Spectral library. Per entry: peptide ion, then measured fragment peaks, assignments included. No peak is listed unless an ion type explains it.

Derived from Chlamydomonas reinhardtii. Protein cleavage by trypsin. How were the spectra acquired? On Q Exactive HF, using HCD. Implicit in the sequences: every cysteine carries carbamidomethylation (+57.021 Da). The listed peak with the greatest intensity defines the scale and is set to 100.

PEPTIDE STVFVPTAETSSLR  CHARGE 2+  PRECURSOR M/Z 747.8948
[120.081 9] [immonium F]
[171.076 7] [b2-H2O]
[175.120 4] [y1]
[189.087 6] [b2]
[197.129 3] [VP internal]
[201.123 3] [TV internal]
[219.149 9] [VF-CO internal]
[247.144 15] [VF internal]
[270.145 40] [b3-H2O]
[288.155 23] [b3]
[417.213 9] [b4-H2O]
[435.224 15] [b4]
[481.252 7] [y9²⁺]
[563.313 5] [y5]
[763.391 3] [y7]
[864.442 4] [y8]
[943.488 4] [y9-H2O]
[944.476 5] [y9-NH3]
[961.495 100] [y9]
[1060.563 10] [y10]
[1120.559 3] [b11]
[1207.635 10] [y11]
Match probability: 99%

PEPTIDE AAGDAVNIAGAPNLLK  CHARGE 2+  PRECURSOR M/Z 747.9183
[115.087 22] [a2]
[129.103 7] [y1-H2O]
[130.086 8] [y1-NH3]
[143.081 33] [b2]
[143.118 6] [AV-CO internal]
[147.112 12] [y1]
[169.097 11] [AP internal]
[171.113 8] [AV internal]
[200.103 12] [b3]
[212.103 20] [PN internal]
[214.119 10] [VN internal]
[228.134 10] [NI internal]
[242.150 11] [IAG internal]
[244.093 38] [AGD internal]
[260.197 10] [y2]
[285.156 9] [AVN internal]
[287.135 9] [a4]
[297.119 11] [b4-H2O]
[297.155 7] [AGAP internal]
[315.130 56] [b4]
[325.186 39] [PNL internal]
[340.162 8] [GAPN internal]
[343.160 6] [GDAV internal]
[358.172 16] [a5]
[368.156 10] [b5-H2O]
[373.280 7] [y3]
[386.165 42] [b5]
[438.273 13] [PNLL internal]
[457.242 15] [a6]
[485.235 13] [b6]
[567.349 9] [y5-NH3]
[582.250 12] [b7-NH3]
[584.377 88] [y5]
[599.276 7] [b7]
[655.415 13] [y6]
[712.440 50] [y7]
[783.472 100] [y8]
[896.557 27] [y9]
[993.573 7] [y10-NH3]
[1010.599 60] [y10]
[1109.667 18] [y11]
[1180.695 6] [y12]
Match probability: 99%

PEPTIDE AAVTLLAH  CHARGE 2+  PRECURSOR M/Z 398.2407
[110.072 30] [immonium H]
[115.087 61] [a2]
[143.081 50] [b2]
[143.118 10] [AV-CO internal]
[156.077 100] [y1]
[171.113 7] [AV internal]
[173.128 15] [VT-CO internal]
[183.114 6] [VT-H2O internal]
[187.144 13] [TL-CO internal]
[197.129 23] [TL-H2O internal]
[199.180 5] [LL-CO internal]
[201.124 14] [VT internal]
[209.103 9] [y2-H2O]
[215.139 35] [TL internal]
[227.114 59] [y2]
[227.176 5] [LL internal]
[242.150 11] [b3]
[254.150 3] [AVT-H2O internal]
[272.162 3] [AVT internal]
[296.197 10] [VTL-H2O internal]
[310.213 6] [TLL-H2O internal]
[314.208 6] [VTL internal]
[318.197 4] [y6-H2O²⁺]
[325.188 3] [b4-H2O]
[328.223 13] [TLL internal]
[340.198 21] [y3]
[385.245 3] [AVTL internal]
[427.293 3] [VTLL internal]
[453.279 18] [y4]
[536.320 4] [y5-H2O]
[554.330 45] [y5]
[653.396 8] [y6]
Match probability: 99%

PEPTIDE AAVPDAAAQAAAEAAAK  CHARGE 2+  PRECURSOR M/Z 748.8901
[129.102 58] [y1-H2O]
[143.081 58] [b2]
[147.113 32] [y1]
[201.124 61] [y2-NH3]
[242.150 24] [b3]
[258.109 79] [DAA internal]
[284.123 100] [PDA internal]
[343.175 31] [y8-NH3²⁺]
[355.161 50] [PDAA internal]
[360.222 24] [y4]
[554.260 36] [PDAAAQ internal]
[560.305 34] [y6]
[628.313 45] [y14²⁺]
[631.340 46] [y7]
[702.377 51] [y8]
[830.440 47] [y9]
[901.473 73] [y10]
[972.503 40] [y11]
[1158.561 29] [y13]
[1255.634 58] [y14]
Match probability: 99%